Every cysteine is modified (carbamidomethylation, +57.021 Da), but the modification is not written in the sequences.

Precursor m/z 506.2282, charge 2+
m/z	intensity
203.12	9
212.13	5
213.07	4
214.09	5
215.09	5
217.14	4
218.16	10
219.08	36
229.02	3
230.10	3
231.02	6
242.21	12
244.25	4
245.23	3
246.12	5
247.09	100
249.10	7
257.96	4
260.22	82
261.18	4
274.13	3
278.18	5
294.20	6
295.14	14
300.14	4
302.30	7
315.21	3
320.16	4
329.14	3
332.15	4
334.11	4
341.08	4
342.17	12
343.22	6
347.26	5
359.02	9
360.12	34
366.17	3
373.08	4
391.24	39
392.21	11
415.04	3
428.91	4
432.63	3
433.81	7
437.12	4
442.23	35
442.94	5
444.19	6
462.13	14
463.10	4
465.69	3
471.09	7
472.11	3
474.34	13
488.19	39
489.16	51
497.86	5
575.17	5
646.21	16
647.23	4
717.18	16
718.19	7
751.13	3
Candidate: M(ox)M(ox)AAIDEAK - fairly high, 90%
Mods: oxidation on M1 and oxidation on M2
Monoisotopic mass: 1010.4413 Da
Error: +0.6 ppm
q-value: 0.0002
Measured neutral mass: 1010.442 Da
Residues whose order the peaks leave open: A8-K9
Marked peaks:
| m/z | ion |
|---|---|
| 218.16 | y2 |
| 295.14 | b2 |
| 329.14 | y3-H2O |
| 347.26 | y3 |
| 359.02 | y7 2+ |
| 366.17 | b3 |
| 437.12 | b4 |
| 444.19 | y4-H2O |
| 462.13 | y4 |
| 463.10 | y4 13C |
| 575.17 | y5 |
| 646.21 | y6 |
| 717.18 | y7 |
| 718.19 | y7 13C |

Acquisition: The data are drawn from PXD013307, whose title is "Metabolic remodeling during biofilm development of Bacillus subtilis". The sample under study is from Bacillus subtilis subsp. subtilis NCIB 3610 = ATCC 6051 = DSM 10. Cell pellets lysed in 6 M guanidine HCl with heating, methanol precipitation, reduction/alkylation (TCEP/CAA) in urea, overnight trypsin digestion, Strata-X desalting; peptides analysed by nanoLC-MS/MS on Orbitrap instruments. Sample details: strain: NCIB 3610; material: pellicle biofilm cells; time: 28 h. Protease for the digest: trypsin. The data were collected using HCD fragmentation. Fragment tolerance: 0.5 m/z.